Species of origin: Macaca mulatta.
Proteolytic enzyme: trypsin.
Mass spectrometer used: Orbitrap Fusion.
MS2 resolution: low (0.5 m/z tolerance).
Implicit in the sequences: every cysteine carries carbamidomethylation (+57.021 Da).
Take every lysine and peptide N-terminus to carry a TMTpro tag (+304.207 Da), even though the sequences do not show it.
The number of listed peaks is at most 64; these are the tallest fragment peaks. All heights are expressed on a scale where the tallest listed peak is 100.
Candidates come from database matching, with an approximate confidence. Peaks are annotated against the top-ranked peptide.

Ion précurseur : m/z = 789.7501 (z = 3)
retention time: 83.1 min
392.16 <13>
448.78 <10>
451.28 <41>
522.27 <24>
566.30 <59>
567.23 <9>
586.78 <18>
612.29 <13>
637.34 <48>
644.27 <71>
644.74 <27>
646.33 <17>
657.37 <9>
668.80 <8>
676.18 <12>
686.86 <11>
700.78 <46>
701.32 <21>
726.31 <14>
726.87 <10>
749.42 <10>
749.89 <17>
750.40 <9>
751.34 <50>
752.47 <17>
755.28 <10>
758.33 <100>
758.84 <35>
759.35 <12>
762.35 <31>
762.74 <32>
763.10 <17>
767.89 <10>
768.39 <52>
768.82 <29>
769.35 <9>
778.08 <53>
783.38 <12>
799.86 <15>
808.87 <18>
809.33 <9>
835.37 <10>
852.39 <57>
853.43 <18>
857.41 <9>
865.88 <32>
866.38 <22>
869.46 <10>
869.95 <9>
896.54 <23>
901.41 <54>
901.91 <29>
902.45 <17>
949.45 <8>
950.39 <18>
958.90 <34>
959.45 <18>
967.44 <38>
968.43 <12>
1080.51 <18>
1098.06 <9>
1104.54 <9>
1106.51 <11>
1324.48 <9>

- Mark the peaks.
    451.28 y1 +K
  566.30 y2 +D
  637.34 y3 +A
  751.34 y4 +N
  852.39 y5 +T
  967.44 y6 +D
  1080.51 y7 +L
  1324.48 y9 +ED
  646.33 b3 +IID
  783.38 b4 +H
  392.16 b4^2
  896.54 b5 +I
  448.78 b5^2
  522.27 b6^2 +M(ox)
  586.78 b7^2 +E
  644.27 b8^2 +D
  700.78 b9^2 +L
  758.33 b10^2 +D
  808.87 b11^2 +T
  865.88 b12^2 +N
  901.41 b13^2 +A
  958.90 b14^2 +D
  835.37 y5-NH3
  949.45 y6-H2O
  749.42 b10-H2O^2
  799.86 b11-H2O^2
  567.23 y2 M+1
  752.47 y4 M+1
  853.43 y5 M+1
  968.43 y6 M+1

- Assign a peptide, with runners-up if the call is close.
  IIDHIM(ox)EDLDTNADK
Assignment confidence: 99%

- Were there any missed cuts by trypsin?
  There are none.